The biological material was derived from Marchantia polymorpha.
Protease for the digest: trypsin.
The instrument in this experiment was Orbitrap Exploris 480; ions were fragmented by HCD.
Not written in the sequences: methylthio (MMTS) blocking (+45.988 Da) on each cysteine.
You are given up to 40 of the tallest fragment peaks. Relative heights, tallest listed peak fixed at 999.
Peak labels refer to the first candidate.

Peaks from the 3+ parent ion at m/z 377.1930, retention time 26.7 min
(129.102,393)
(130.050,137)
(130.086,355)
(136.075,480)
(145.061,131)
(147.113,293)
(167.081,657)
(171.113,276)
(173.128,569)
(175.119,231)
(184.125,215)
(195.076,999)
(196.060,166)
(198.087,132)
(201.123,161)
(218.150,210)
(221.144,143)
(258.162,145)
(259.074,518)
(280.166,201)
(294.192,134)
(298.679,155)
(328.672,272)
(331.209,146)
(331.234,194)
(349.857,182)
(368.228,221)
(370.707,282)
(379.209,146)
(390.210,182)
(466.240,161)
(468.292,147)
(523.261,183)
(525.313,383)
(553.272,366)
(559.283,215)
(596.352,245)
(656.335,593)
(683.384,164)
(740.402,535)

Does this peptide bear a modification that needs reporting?
Yes. Mods: oxidation on M2.

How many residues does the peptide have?
Its length is 11 residues.

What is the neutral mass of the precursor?
M = (m/z − 1.00728) × 3 = 1128.557 Da.

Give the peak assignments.
y1 = 147.113, y2 = 218.150, y3 = 331.234, y4 = 468.292, y5 = 525.313, y6 = 596.352, y6(2+) = 298.679, y7 = 683.384, y8 = 740.402, y8(2+) = 370.707, y1-18 = 129.102, y1-17 = 130.086, y2-17 = 201.123, b2-18 = 259.074, internal-AGHL = 379.209

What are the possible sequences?
EM(ox)LGSAGHLAK
Reliability: confident